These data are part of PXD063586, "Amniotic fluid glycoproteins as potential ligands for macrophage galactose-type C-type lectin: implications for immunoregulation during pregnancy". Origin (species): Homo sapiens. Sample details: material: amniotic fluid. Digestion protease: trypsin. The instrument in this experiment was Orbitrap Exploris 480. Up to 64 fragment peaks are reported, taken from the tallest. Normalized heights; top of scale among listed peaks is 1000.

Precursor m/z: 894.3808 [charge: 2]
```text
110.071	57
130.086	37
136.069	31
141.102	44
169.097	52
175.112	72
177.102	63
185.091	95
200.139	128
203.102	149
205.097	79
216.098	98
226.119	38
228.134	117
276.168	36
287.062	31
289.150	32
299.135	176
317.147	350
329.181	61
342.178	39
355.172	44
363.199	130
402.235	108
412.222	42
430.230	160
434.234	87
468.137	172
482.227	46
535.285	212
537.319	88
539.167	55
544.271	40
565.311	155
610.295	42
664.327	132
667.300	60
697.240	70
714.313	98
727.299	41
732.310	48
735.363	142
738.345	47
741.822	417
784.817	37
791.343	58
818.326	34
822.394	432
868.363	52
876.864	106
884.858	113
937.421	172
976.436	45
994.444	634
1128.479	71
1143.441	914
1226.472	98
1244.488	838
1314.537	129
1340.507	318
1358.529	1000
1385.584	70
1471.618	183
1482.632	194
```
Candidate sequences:
* TTNLNTC(mmts)GDSAETASTR, firm, 99%
Molecular formula: C67H114N22O31S2
Precursor error: +0.5 ppm
Bond coverage: 14 of 16
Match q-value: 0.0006
Protein match: Pantetheinase (VNN1, O95497)
Taxon: Homo sapiens
Observed mass: 1786.747 Da
Order not fixed by the main ion series: T16-R17
Peak annotations:
b2-H2O: 185.091
internal-NL-CO: 200.139
b2: 203.102
internal-TN: 216.098
internal-NL: 228.134
y2: 276.168
a3: 289.150
b3-H2O: 299.135
b3: 317.147
internal-TNL: 329.181
internal-NLN: 342.178
y3: 363.199
a4: 402.235
b4-H2O: 412.222
b4: 430.230
y4: 434.234
y5: 535.285
b5: 544.271
y6: 664.327
y14-H2O^2: 727.299
y7: 735.363
y15-NH3^2: 784.817
y8: 822.394
y9: 937.421
y10-H2O: 976.436
y10: 994.444
y11: 1143.441
y12-H2O: 1226.472
y12: 1244.488
y13: 1358.529
y14: 1471.618